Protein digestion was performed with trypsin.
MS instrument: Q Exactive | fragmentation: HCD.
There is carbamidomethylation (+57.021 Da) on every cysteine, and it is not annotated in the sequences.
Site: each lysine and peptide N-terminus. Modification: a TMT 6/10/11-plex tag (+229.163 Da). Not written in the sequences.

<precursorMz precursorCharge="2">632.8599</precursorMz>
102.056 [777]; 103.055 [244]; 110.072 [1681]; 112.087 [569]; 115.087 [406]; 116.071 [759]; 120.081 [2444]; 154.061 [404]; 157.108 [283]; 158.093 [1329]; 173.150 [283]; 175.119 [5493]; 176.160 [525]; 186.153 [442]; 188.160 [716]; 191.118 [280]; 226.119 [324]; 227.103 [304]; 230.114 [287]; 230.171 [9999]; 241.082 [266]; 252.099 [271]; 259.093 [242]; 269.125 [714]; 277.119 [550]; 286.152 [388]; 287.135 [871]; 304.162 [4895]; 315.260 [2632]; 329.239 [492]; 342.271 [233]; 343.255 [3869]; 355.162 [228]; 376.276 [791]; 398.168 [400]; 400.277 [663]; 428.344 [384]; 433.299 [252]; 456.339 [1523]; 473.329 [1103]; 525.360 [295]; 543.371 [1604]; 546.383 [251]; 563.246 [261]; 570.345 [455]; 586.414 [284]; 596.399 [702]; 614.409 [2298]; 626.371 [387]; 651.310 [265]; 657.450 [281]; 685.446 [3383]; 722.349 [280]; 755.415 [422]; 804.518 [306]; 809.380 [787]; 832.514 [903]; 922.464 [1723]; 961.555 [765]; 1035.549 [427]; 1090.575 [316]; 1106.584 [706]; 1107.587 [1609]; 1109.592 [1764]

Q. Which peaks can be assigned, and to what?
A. y1 = 175.119, y2 = 304.162, y5 = 651.310, y6 = 722.349, y7 = 809.380, y8 = 922.464, b1 = 343.255, b2 = 456.339, b3 = 543.371, b4 = 614.409, b5 = 685.446, b6 = 832.514, b7 = 961.555, y1-H2O = 157.108, y1-NH3 = 158.093, y2-H2O = 286.152, y2-NH3 = 287.135, y4-NH3 = 563.246, b3-H2O = 525.360, b4-H2O = 596.399, a1 = 315.260, a2 = 428.344, a4 = 586.414, a5 = 657.450, a6 = 804.518, SAA internal = 230.114, EE-H2O internal = 241.082, EE internal = 259.093, FE internal = 277.119, immonium E = 102.056, immonium R-NH3 = 112.087, immonium F = 120.081, intact tag = 230.171

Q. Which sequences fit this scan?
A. IISAAFEER 99%

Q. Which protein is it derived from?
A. Vacuolar protein sorting-associated protein 33A (Vps33a, Q9D2N9), residues 319 to 327.

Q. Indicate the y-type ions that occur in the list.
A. y1, y2, y5, y6, y7 and y8.

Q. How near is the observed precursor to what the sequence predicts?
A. The computed m/z is 632.8586; the error is therefore +2.1 ppm.